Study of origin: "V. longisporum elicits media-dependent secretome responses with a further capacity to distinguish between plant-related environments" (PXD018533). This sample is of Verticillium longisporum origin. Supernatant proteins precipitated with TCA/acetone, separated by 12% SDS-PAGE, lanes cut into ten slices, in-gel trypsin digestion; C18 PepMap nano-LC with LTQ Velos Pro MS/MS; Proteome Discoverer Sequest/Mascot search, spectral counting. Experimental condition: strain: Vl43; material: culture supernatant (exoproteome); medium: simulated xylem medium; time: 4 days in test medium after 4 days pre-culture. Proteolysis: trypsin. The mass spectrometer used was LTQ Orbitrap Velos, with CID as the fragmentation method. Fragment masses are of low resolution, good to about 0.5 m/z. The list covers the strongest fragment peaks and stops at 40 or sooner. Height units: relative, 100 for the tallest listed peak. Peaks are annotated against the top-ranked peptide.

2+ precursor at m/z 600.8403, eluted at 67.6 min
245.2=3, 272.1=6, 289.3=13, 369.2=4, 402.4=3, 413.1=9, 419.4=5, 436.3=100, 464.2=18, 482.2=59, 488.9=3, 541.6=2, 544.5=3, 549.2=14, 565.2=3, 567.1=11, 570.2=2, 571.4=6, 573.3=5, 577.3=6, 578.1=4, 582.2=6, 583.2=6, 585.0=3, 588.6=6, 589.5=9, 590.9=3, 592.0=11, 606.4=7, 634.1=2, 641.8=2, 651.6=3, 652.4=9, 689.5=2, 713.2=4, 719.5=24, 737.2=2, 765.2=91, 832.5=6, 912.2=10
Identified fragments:
| m/z | ion |
|---|---|
| 289.3 | y2 +NR |
| 436.3 | y3 +F |
| 549.2 | y4 +I |
| 606.4 | y5 +G |
| 719.5 | y6 +L |
| 832.5 | y7 +L |
| 488.9 | y9 2+ +GS |
| 369.2 | b4 |
| 482.2 | b5 +L |
| 652.4 | b7 +LG |
| 765.2 | b8 +I |
| 912.2 | b9 +F |
| 272.1 | y2-NH3 |
| 464.2 | b5-H2O |
| 577.3 | b6-H2O |
| 592.0 | p-H2O 2+ |
Putative peptide: Q[Ammonia-loss]LGSLLGIFNR [70%]; alternatively something unlisted [30%]
Observed mass: 1199.666 Da